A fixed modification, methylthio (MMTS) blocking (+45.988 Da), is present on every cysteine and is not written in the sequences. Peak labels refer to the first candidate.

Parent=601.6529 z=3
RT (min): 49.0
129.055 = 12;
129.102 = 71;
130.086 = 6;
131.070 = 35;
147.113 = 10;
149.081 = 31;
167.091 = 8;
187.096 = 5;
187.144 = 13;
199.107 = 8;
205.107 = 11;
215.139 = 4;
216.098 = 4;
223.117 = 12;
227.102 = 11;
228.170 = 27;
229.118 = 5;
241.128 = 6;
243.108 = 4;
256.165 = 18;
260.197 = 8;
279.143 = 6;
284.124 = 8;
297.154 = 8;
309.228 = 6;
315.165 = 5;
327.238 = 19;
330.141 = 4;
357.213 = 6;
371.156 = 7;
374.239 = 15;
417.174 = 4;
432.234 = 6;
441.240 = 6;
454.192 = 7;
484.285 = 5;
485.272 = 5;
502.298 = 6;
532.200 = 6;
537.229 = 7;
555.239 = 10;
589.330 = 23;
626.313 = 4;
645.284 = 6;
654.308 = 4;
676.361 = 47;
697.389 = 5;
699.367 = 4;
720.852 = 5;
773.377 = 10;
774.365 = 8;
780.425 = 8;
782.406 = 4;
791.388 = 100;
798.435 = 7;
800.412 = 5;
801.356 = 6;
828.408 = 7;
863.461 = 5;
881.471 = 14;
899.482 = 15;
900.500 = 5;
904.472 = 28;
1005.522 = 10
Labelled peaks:
| m/z | ion |
|---|---|
| 791.388 | y7 |
| 129.102 | y1-H2O |
| 676.361 | y6 |
| 904.472 | y8 |
| 228.170 | b2 |
| 589.330 | y5 |
| 327.238 | b3 |
| 374.239 | y3 |
| 899.482 | b9 |
| 881.471 | b9-H2O |
| 187.144 | int(TL-CO) |
| 227.102 | int(PE) |
| 147.113 | y1 |
| 773.377 | y7-H2O |
| 1005.522 | y9 |
| 284.124 | int(PEG) |
| 199.107 | int(PE-CO) |
| 774.365 | y7-NH3 |
| 260.197 | y2 |
| 780.425 | b8-H2O |
| 798.435 | b8 |
| 371.156 | int(PEGS) |
| 130.086 | y1-NH3 |
| 441.240 | b9-H2O++ |
| 502.298 | y4 |
| 309.228 | b3-H2O |
| 357.213 | y3-NH3 |
| 229.118 | int(LN[+0.9840]) |
| 697.389 | b7 |
| 485.272 | y4-NH3 |
| 484.285 | y4-H2O |
| 330.141 | int(SQN) |
| 215.139 | int(TL) |
| 216.098 | int(SQ) |
| 417.174 | int(SSQN) |
| 243.108 | int(QN) |
Candidate: VKVPEGSTTLN[+0.9840]SSQNLK
Assignment confidence: 99%
Modifications: deamidation on N11; Formula: C76H131N21O29; Calculated monoisotopic mass: 1801.9422 Da; Share of listed intensity explained: 69%; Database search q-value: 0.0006; Order not shown by the fragments: V1-K2, P4-S7

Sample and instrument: The sample under study is from Marchantia polymorpha. Protease: trypsin. The measurements used Orbitrap Exploris 480 as the mass spectrometer and HCD for fragmentation.